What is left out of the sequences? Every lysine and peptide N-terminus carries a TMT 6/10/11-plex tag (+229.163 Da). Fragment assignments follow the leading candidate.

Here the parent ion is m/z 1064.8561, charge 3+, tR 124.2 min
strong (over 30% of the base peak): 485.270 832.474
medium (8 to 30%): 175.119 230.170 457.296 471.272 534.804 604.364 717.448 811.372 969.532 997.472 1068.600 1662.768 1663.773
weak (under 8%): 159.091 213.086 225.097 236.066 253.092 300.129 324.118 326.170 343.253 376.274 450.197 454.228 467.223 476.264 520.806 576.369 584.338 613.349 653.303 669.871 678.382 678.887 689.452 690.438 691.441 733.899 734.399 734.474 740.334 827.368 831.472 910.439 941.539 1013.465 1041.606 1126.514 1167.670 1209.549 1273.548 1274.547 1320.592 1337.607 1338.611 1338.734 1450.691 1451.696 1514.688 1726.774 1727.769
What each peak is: immonium W (159.091) | y1 (175.119) | PD internal (213.086) | DH-CO internal (225.097) | cleaved tag (230.170) | DH internal (253.092) | GNQ internal (300.129) | PDL internal (326.170) | b1 (343.253) | y3-NH3 (450.197) | QPDL internal (454.228) | b2 (457.296) | y3 (467.223) | b6-H2O^2 (476.264) | b6^2 (485.270) | b7^2 (534.804) | a3 (576.369) | b8^2 (584.338) | b3 (604.364) | y4 (653.303) | b10^2 (669.871) | a4 (689.452) | b4 (717.448) | b11^2 (733.899) | b11^2 M+1 (734.399) | y5 (740.334) | y6 (811.372) | b5 (832.474) | y7 (910.439) | a6 (941.539) | b6 (969.532) | y8 (997.472) | b7 (1068.600) | y9 (1126.514) | b8 (1167.670) | y10-CH4SO (1209.549) | y10 (1273.548) | y10 M+1 (1274.547) | y11-CH4SO (1337.607) | y11-CH4SO M+1 (1338.611) | b10 (1338.734) | y12-CH4SO (1450.691) | y12-CH4SO M+1 (1451.696) | y12 (1514.688) | y14-CH4SO (1662.768) | y14-CH4SO M+1 (1663.773) | y14 (1726.774) | y14 M+1 (1727.769)
Likeliest peptide: LNFIDHVVGNQPDLQM[Oxidation]ESVASWYER
Est. probability: 99%
Formula: C139[13C]4H215N36[15N]O44S
Mass error: -2.6 ppm
Share of listed intensity explained: 87%
Bonds covered: 20 of 24
Organism: Drosophila melanogaster
Measured neutral mass: 3191.546 Da

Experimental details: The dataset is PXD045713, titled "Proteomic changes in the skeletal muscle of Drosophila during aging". Organism of origin: Drosophila melanogaster. Sample conditions: run type: fraction series; strain: w1118; material: thorax (skeletal muscle), male; mixed conditions: age 1 week and 8 weeks; fraction: 2. Protease: trypsin. MS instrument: Orbitrap Fusion | fragmentation: HCD.